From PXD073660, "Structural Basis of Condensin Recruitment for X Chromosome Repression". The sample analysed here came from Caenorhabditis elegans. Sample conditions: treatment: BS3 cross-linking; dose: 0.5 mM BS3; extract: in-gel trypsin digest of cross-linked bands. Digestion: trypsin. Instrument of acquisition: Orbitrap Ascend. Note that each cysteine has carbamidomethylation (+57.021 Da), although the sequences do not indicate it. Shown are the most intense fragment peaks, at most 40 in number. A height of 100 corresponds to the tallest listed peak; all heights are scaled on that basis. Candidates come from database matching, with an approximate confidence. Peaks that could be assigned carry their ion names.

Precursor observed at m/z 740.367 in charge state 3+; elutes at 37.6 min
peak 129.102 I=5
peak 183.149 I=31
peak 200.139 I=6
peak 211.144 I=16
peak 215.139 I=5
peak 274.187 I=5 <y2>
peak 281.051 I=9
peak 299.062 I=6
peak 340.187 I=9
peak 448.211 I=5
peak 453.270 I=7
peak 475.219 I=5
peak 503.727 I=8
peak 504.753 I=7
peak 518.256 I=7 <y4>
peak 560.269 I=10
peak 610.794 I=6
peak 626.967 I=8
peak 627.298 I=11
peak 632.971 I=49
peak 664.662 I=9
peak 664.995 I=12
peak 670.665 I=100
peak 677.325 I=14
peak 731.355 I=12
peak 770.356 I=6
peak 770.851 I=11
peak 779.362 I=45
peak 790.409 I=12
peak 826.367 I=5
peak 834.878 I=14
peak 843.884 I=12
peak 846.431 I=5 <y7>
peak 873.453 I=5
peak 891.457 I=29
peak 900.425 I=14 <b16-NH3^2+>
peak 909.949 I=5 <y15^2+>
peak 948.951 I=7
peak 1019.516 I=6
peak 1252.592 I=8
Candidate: TGELEENKDIMLEAKDEVR (0.60)